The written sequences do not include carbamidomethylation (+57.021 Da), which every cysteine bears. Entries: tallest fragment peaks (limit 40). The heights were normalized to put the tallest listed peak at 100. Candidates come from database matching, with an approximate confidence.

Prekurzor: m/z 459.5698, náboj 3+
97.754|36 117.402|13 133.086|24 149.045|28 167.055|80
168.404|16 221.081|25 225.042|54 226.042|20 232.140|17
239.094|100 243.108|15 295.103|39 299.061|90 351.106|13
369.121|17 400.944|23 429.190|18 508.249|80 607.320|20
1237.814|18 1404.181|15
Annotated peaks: y2 = 232.140, b2 = 243.108, b3 = 429.190, y4 = 508.249, y5 = 607.320
Candidate: NQWLDIVFEGR
Chance of being right: 99%
Calculated mass: 1375.6884 Da | Error: -0.6 ppm | Explained intensity: 20% | Backbone bonds with an ion: 5 of 10 | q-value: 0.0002

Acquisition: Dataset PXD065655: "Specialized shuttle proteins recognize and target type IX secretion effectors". Sample species: Flavobacterium johnsoniae. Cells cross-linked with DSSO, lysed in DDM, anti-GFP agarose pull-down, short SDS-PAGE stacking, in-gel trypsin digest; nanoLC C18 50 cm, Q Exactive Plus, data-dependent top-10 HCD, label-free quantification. Sample details: strain: CJ1827 (streptomycin-resistant derivative of ATCC 17061); material: cell lysate; medium: Casitone Yeast Extract (CYE); extract: anti-GFP co-immunoprecipitation after DSSO cross-linking. Proteolytic enzyme: trypsin. Mass spectrometer used: Q Exactive Plus. Where isotope peaks gave a fragment's charge, it was converted to its singly charged m/z.